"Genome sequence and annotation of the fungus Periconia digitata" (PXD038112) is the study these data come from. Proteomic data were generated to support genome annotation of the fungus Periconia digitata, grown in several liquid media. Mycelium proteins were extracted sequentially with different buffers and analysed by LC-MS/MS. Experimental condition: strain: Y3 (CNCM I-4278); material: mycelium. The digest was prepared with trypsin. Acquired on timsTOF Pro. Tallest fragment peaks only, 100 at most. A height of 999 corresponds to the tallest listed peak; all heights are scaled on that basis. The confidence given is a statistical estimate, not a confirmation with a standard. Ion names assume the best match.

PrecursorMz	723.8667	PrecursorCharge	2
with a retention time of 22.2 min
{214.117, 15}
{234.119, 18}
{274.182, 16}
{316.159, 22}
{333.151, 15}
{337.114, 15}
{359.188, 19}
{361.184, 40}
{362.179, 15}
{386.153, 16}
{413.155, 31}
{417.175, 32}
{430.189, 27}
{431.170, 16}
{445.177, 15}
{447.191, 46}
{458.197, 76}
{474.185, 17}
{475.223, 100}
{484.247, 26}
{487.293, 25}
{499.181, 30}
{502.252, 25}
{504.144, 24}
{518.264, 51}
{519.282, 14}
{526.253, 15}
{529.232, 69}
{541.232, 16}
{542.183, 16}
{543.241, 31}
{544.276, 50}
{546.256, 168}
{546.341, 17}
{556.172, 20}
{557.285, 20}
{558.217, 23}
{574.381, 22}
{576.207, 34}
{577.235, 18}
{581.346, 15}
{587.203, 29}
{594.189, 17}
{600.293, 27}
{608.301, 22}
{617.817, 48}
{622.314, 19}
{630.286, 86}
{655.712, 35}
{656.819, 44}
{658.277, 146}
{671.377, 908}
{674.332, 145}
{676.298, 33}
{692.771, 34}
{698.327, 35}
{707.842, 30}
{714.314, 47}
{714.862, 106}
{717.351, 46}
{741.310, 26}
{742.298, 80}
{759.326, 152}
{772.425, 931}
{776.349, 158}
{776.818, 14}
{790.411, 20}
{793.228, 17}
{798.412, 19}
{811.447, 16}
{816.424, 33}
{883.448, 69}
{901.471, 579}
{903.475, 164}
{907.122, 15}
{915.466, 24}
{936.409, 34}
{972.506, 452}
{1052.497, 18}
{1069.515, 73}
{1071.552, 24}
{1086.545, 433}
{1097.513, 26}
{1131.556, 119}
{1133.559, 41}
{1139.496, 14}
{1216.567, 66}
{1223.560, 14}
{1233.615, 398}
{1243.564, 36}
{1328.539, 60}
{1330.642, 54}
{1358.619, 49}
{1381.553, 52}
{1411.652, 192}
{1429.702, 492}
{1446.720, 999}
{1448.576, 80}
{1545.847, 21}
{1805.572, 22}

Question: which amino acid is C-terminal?
It is arginine (R).

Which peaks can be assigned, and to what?
y2 +VR 274.182 | y4 +NV 487.293 | y6 +PS 671.377 | y7 +T 772.425 | y8 +E 901.471 | y9 +A 972.506 | y10 +N 1086.545 | y11 +F 1233.615 | y12^2+ +N 674.332 | b2 +VN 214.117 | b3 +F 361.184 | b4 +N 475.223 | b5 +A 546.256 | b7 +ET 776.349 | y8-H2O 883.448 | y10-NH3 1069.515 | y11-H2O^2+ 608.301 | y12-NH3 1330.642 | b4-NH3 458.197 | b5-NH3 529.232 | b6-NH3 658.277 | b7-NH3 759.326 | a5 518.264 | prec-H2O^2+ 714.862 | prec 1446.720 | internal-FNA 333.151

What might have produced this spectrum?
VNFNAETPSNVVR - high

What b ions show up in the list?
b2, b3, b4, b5 and b7.

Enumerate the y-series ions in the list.
y2, y4, y6, y7, y8, y9, y10, y11 and y12.

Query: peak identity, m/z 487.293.
The peak at m/z 487.293 is assigned to y4, which represents the last 4 residues (NVVR), charge 1+.

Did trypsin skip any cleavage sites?
None present.